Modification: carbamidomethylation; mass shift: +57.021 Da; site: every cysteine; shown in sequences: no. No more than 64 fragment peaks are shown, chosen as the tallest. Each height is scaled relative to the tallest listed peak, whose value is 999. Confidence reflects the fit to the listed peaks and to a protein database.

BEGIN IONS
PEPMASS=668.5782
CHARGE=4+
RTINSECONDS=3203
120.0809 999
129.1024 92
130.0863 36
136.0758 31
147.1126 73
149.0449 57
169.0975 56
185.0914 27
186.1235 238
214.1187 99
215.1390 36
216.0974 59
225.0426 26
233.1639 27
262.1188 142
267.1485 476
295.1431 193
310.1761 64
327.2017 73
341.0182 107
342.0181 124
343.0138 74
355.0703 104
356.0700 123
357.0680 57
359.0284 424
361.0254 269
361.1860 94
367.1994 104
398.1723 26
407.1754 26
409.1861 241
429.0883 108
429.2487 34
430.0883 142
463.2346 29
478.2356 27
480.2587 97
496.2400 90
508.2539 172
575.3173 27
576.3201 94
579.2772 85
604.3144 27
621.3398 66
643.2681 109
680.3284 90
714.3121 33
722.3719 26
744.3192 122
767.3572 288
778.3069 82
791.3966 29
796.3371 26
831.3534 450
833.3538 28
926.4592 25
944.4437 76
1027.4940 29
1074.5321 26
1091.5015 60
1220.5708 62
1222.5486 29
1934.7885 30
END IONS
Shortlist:
1) FFNVLTTNTDGKIEFISTM(ox)EGYK, 99%
Precursor error: -1.9 ppm; Matched intensity: 68%; Source protein: Gamma-glutamyl hydrolase (GGH, Q92820); Residues: 213-235; Protein's organism: Homo sapiens; Observed mass: 2670.284 Da; Stretches of unproven order: T6-E14
Matched peaks: 120.0809 = imm F | 129.1024 = y1-18 | 130.0863 = y1-17 | 136.0758 = imm Y | 147.1126 = y1 | 186.1235 = int. GK | 214.1187 = int. NV | 215.1390 = int. LT | 216.0974 = int. TN | 262.1188 = int. FN | 267.1485 = a2 | 295.1431 = b2 | 310.1761 = y2 | 327.2017 = int. NVL | 361.1860 = int. FNV | 367.1994 = y3 | 407.1754 = y7-18^2+ | 409.1861 = b3 | 478.2356 = y4-18 | 480.2587 = a4 | 496.2400 = y4 | 508.2539 = b4 | 579.2772 = y5-64 | 604.3144 = b5-17 | 621.3398 = b5 | 643.2681 = y5 | 680.3284 = y6-64 | 722.3719 = y12-18^2+ | 744.3192 = y6 | 767.3572 = y7-64 | 831.3534 = y7 | 944.4437 = y8 | 1091.5015 = y9

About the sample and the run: Origin (species): Homo sapiens. Protease for the digest: trypsin. How were the ions fragmented? By HCD.